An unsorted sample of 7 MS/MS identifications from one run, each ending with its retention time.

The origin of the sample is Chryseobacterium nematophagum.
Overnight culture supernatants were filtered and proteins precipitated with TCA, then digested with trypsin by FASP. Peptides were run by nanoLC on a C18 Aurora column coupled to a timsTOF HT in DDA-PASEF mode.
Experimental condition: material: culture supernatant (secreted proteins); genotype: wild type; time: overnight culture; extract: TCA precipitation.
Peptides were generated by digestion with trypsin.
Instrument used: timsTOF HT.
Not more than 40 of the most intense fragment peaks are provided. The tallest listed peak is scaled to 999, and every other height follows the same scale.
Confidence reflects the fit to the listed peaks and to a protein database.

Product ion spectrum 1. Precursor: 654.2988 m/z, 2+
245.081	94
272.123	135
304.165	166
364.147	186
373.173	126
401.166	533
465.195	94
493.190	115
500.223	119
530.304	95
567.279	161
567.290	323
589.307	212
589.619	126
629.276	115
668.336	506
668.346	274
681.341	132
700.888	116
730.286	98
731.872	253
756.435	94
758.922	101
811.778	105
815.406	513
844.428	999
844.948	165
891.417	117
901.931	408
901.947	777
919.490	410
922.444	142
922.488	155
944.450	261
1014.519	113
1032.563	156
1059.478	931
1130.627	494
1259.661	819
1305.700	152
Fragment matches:
| m/z | ion |
|---|---|
| 567.290 | y5 |
| 668.336 | y6 +T |
| 815.406 | y7 +F |
| 944.450 | y8 +E |
| 1059.478 | y9 +D |
| 364.147 | b3 +TFD |
| 493.190 | b4 +E |
| 465.195 | a4 |
Possible identities:
1) TFDEFTGFTSR - 99%
Likely interfering peptide: VGDEVEAEVLTLDREER (3+, m/z 653.66): b3 272.123, b4 401.166, y4 589.307, b6 629.276, y10 1259.661
Retention time: 41.6 min

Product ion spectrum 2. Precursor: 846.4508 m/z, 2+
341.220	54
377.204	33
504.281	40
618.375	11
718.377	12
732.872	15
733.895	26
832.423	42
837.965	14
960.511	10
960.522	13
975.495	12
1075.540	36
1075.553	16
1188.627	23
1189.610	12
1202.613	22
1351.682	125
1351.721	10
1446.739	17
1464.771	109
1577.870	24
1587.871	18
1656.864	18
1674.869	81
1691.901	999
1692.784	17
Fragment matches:
| m/z | ion |
|---|---|
| 377.204 | y3 +TEK |
| 718.377 | y6 +NNI |
| 832.423 | y7 +N |
| 960.511 | y8 +K |
| 1075.540 | y9 +D |
| 1188.627 | y10 +L |
| 1351.682 | y11 +Y |
| 1464.771 | y12 +I |
| 1577.870 | y13 +I |
| 341.220 | b3 +NII |
| 504.281 | b4 +Y |
| 1202.613 | b10 |
| 1446.739 | y12-H2O |
| 1691.901 | precursor |
Possible identities:
1) NIIYLDKNNNITEK - 99%
Retention time: 31.2 min

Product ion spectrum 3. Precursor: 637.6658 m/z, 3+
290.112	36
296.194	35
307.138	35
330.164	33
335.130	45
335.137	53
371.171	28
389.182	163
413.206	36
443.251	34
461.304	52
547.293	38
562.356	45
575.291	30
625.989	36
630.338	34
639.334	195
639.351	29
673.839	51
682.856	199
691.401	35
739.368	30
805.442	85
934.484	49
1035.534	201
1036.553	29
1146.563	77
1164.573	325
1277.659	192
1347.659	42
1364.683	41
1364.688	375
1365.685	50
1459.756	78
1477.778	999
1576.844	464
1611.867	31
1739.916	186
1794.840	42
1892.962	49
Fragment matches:
| m/z | ion |
|---|---|
| 461.304 | y4 |
| 562.356 | y5 +T |
| 691.401 | y6 +E |
| 805.442 | y7 +N |
| 934.484 | y8 +E |
| 1035.534 | y9 +T |
| 1164.573 | y10 +E |
| 1277.659 | y11 +I |
| 639.334 | y11 2+ |
| 1364.688 | y12 +S |
| 682.856 | y12 2+ |
| 1477.778 | y13 +I |
| 1576.844 | y14 +V |
| 1739.916 | y15 +Y |
| 335.137 | b3 +GNY |
| 547.293 | b5 +VI |
| 1146.563 | y10-H2O |
| 1347.659 | y12-NH3 |
| 673.839 | y12-H2O 2+ |
| 1459.756 | y13-H2O |
| 307.138 | a3 |
| 330.164 | internal SIE |
| 443.251 | internal ISIE |
| 1365.685 | y12 iso1 |
Possible identities:
1) GNYVISIETENETVSKK - 99%
Retention time: 32.4 min

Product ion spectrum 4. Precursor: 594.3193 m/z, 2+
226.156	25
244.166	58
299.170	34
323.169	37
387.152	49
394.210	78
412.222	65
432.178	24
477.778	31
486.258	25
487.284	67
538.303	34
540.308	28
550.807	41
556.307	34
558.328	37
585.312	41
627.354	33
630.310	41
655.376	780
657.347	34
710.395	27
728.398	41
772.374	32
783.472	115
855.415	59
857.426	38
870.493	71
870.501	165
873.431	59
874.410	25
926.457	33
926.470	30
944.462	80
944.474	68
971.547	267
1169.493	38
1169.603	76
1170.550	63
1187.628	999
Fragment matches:
| m/z | ion |
|---|---|
| 244.166 | y2 +PK |
| 487.284 | y5 +ATA |
| 558.328 | y6 +A |
| 655.376 | y7 +P |
| 783.472 | y8 +K |
| 870.501 | y9 +S |
| 971.547 | y10 +T |
| 550.807 | y11 2+ +E |
| 630.310 | b6 |
| 772.374 | b8 +AA |
| 873.431 | b9 +T |
| 944.474 | b10 +A |
| 226.156 | y2-H2O |
| 540.308 | y6-H2O |
| 387.152 | b4-H2O |
| 855.415 | b9-H2O |
| 926.457 | b10-H2O |
| 585.312 | precursor-H2O 2+ |
| 1187.628 | precursor |
| 412.222 | internal PAATA |
Possible identities:
1) SETSKPAATAPK - 99%
Retention time: 16.3 min

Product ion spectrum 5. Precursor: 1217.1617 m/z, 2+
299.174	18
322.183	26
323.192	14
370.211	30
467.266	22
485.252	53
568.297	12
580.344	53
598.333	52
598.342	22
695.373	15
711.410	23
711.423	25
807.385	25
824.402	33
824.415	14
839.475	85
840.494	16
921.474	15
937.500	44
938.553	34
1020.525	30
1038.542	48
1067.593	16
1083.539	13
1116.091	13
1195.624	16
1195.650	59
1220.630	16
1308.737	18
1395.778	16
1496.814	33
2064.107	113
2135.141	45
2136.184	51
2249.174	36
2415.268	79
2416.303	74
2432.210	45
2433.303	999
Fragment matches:
| m/z | ion |
|---|---|
| 322.183 | y2 +FR |
| 485.252 | y3 +Y |
| 598.333 | y4 +L |
| 711.423 | y5 +I |
| 839.475 | y6 +Q |
| 938.553 | y7 +V |
| 1067.593 | y8 +E |
| 1195.650 | y9 +Q |
| 1308.737 | y10 +L |
| 1395.778 | y11 +S |
| 1496.814 | y12 +T |
| 2064.107 | y17 |
| 2135.141 | y18 +A |
| 2249.174 | y19 +N |
| 299.174 | b3 +ALN |
| 370.211 | b4 +A |
| 467.266 | b5 +P |
| 580.344 | b6 +I |
| 695.373 | b7 +D |
| 824.415 | b8 +E |
| 937.500 | b9 +L |
| 1038.542 | b10 +T |
| 1116.091 | y19-H2O 2+ |
| 807.385 | b8-NH3 |
| 1020.525 | b10-H2O |
| 1220.630 | b12-H2O |
| 2433.303 | precursor |
| 568.297 | internal PIDEL |
Possible identities:
1) ALNAPIDELTSLQEVQILYFR - 99%
Retention time: 69.0 min

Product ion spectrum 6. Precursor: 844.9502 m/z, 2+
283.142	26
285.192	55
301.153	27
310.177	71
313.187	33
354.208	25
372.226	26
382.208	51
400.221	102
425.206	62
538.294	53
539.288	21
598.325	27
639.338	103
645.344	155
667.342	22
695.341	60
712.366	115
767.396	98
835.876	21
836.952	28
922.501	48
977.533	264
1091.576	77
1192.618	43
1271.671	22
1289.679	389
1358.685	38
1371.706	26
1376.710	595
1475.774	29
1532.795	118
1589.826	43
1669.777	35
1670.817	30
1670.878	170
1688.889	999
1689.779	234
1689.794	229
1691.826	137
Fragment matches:
| m/z | ion |
|---|---|
| 310.177 | y2 +YK |
| 425.206 | y3 +D |
| 538.294 | y4 +I |
| 639.338 | y5 +T |
| 767.396 | y6 +Q |
| 977.533 | y8 +PI |
| 1091.576 | y9 +N |
| 1192.618 | y10 +T |
| 1289.679 | y11 +P |
| 645.344 | y11 2+ |
| 1376.710 | y12 +S |
| 1475.774 | y13 +V |
| 1532.795 | y14 +G |
| 1589.826 | y15 +G |
| 313.187 | b4 |
| 400.221 | b5 +S |
| 598.325 | b7 +PT |
| 712.366 | b8 +N |
| 922.501 | b10 +PI |
| 1271.671 | y11-H2O |
| 1358.685 | y12-H2O |
| 382.208 | b5-H2O |
| 695.341 | b8-NH3 |
| 285.192 | a4 |
| 372.226 | a5 |
| 1688.889 | precursor |
| 301.153 | internal GGVS |
Possible identities:
1) VGGVSPTNPIQTIDYK - 99%
Retention time: 39.2 min

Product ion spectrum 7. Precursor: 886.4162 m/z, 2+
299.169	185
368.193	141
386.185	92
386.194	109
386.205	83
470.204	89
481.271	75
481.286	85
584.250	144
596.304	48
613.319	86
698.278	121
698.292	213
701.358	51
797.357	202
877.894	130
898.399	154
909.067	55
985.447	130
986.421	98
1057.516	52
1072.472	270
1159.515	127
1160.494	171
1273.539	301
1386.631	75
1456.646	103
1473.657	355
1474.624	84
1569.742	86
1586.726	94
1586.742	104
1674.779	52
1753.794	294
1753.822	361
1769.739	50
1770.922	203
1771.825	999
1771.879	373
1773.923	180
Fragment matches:
| m/z | ion |
|---|---|
| 470.204 | y3 +YC[Carbamidomethyl]K |
| 584.250 | y4 +N |
| 698.292 | y5 +N |
| 797.357 | y6 +V |
| 898.399 | y7 +T |
| 985.447 | y8 +S |
| 1072.472 | y9 +S |
| 1159.515 | y10 +S |
| 1273.539 | y11 +N |
| 1386.631 | y12 +L |
| 1473.657 | y13 +S |
| 1586.742 | y14 +I |
| 299.169 | b3 +NAI |
| 386.205 | b4 +S |
| 613.319 | b6 +LN |
| 1456.646 | y13-NH3 |
| 1569.742 | y14-NH3 |
| 368.193 | b4-H2O |
| 481.271 | b5-H2O |
| 596.304 | b6-NH3 |
| 1057.516 | b11-NH3 |
| 877.894 | precursor-NH3 2+ |
| 1771.825 | precursor |
Possible identities:
1) NAISLNSSSTVNNYC[Carbamidomethyl]K - 99%
Retention time: 32.1 min